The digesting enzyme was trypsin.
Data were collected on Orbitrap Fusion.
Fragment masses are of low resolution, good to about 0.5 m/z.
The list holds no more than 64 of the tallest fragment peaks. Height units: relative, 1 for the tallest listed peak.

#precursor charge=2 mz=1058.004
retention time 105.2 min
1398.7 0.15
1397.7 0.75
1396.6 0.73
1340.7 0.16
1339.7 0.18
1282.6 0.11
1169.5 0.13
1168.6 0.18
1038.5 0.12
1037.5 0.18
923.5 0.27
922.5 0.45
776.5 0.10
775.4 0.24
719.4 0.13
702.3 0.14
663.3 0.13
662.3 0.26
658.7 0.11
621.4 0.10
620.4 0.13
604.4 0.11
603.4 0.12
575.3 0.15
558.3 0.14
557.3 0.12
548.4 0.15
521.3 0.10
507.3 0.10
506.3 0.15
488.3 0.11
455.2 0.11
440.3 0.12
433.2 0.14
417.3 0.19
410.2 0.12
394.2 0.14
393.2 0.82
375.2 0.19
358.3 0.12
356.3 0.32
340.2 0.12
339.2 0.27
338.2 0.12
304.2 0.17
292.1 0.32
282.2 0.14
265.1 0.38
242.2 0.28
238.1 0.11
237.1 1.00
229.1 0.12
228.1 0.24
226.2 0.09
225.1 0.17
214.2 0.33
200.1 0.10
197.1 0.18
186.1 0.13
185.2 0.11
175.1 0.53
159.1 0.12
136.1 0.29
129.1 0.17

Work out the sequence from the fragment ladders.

The precursor ion at m/z 1058.004 carries charge 2+, so its neutral mass is 2113.993 Da.

y ladder, starting at 19.018 for water plus a proton, read from the C-terminus:
y1 175.1: +156.1 = R
y2 304.2: +129.1 = E
y3 417.3: +113.1 = L/I
y4 548.4: +131.1 = M
y5 662.3: +113.9 = N
y6 775.4: +113.1 = L/I
y7 922.5: +147.1 = F
y8 1037.5: +115.0 = D
y9 1168.6: +131.1 = M
y10 1282.6: +114.0 = N
y11 1339.7: +57.1 = G
y12 1396.6: +56.9 = G
Taking the last y ion from MH+ leaves 718.4 = a stretch that the mass alone does not identify

b series from the N-terminal end, starting value H+ (1.007):
b2 265.1: +264.1 = maybe T + Y; order not shown
b3 393.2: +128.1 = K/Q
b4 506.3: +113.1 = L/I
b5 620.4: +114.1 = N
b6 719.4: +99.0 = V

What the steps support is [264.1](K/Q)LNVGGNMDFLNMLER; they leave the rest open. I and L are not distinguished.

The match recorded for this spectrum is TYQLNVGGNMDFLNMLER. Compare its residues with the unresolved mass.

264.1 Da is TY, whose residues add up to 264.111.
Its calculated mass is 2113.992 Da, and the precursor gives 2113.993.

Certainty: confident
Ion assignments: a2 237.1 | b3 393.2 | y12 isotope 1397.7 | y12 1396.6 | y1 175.1 | y7 922.5 | b2 265.1 | Y immonium 136.1 | y7 isotope 923.5 | y5 662.3 | y6 775.4 | y3 417.3 | b3-H2O 375.2 | y9 1168.6 | y8 1037.5 | y11 1339.7 | y2 304.2 | y11 isotope 1340.7 | y4 548.4 | b4 506.3 | b3 isotope 394.2 | b6-NH3 702.3 | y9 isotope 1169.5 | b5 620.4 | y5 isotope 663.3 | b6 719.4 | y8 isotope 1038.5 | b5-NH3 603.4 | b4-H2O 488.3 | y10 1282.6